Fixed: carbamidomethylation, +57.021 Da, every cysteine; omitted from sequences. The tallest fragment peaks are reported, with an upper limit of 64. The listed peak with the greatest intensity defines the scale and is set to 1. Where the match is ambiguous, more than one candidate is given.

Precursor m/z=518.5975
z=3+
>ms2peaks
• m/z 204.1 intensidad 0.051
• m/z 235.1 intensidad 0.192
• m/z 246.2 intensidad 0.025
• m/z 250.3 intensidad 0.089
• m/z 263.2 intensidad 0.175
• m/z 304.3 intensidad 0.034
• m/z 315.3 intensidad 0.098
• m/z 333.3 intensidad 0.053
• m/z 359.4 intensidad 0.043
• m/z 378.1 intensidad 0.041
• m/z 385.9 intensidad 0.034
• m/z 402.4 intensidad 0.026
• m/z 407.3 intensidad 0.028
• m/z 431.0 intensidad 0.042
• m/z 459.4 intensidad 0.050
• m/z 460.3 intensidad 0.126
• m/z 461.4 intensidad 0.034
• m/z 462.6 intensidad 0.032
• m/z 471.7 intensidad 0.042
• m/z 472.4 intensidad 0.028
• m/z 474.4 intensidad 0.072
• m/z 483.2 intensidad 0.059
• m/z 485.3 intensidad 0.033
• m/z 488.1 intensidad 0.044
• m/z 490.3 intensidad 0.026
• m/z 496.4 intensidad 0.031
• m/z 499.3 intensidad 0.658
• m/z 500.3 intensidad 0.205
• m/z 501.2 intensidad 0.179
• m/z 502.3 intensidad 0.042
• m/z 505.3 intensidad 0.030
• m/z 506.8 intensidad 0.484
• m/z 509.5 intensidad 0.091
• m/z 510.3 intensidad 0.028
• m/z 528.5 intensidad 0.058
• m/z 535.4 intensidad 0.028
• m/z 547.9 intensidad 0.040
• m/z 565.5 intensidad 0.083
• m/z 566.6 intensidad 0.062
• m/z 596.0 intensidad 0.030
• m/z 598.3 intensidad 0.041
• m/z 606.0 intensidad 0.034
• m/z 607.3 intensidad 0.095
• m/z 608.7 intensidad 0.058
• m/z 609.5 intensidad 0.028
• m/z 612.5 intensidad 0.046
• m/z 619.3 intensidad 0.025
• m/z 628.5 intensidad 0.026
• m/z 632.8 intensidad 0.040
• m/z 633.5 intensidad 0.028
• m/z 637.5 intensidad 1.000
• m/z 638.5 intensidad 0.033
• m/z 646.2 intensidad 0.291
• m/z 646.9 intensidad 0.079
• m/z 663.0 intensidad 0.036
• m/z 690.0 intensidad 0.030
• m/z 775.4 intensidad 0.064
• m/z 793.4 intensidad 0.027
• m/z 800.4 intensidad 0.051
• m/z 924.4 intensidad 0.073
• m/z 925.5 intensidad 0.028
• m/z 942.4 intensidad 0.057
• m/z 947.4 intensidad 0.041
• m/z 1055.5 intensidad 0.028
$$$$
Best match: DFGSVMFGTLPVQR
Confidence: very high
PTMs: none
Formula: C70H108N18O20S
Calculated mass: 1552.7708 Da
Error: -0.1 ppm
Matched intensity: 52%
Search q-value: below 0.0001
Precursor neutral mass: 1552.771 Da
Peak annotations: 235.1 a2 | 250.3 y4²⁺ | 263.2 b2 | 385.9 y7²⁺ | 402.4 y3 | 407.3 b4 | 459.4 y8²⁺ | 499.3 y4 | 500.3 y4 M+1 | 565.5 y10-H2O²⁺ | 612.5 y5 | 619.3 b6-H2O | 637.5 b6 or y12-H2O²⁺ | 646.2 y12²⁺ | 942.4 b9 | 1055.5 b10

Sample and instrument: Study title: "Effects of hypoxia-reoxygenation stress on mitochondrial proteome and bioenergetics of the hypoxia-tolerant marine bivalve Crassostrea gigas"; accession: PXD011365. Sample species: Magallana gigas. Conditions of this sample: material: gill mitochondria; extract: phosphoprotein-enriched mitochondrial proteins. Proteins were proteolysed with trypsin. MS2 resolution: low (0.5 m/z tolerance).